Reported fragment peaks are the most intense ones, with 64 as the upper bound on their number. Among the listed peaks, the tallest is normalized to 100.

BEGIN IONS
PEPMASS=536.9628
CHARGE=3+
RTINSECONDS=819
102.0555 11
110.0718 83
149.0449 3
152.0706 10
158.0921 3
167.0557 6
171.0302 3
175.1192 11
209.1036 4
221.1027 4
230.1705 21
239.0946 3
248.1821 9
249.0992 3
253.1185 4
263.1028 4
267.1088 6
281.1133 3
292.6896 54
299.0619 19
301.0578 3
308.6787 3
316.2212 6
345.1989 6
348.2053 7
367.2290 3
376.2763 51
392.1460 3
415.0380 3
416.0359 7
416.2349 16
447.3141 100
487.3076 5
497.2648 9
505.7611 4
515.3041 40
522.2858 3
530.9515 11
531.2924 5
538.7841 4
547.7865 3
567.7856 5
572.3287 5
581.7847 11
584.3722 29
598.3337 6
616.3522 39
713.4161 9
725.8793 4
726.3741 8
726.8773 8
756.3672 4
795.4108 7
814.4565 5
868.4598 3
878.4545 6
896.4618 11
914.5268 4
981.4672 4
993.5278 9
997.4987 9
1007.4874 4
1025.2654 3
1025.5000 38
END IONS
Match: none found
Neutral mass: 1607.867 Da

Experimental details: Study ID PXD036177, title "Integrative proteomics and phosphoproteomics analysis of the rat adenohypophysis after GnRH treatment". The sample derives from Rattus norvegicus. Sample details: material: adenohypophysis; multiplexed conditions: negative control and GnRH (gonadorelin) treated. Digestion enzyme: trypsin. Mass spectrometer Q Exactive HF, fragmentation HCD.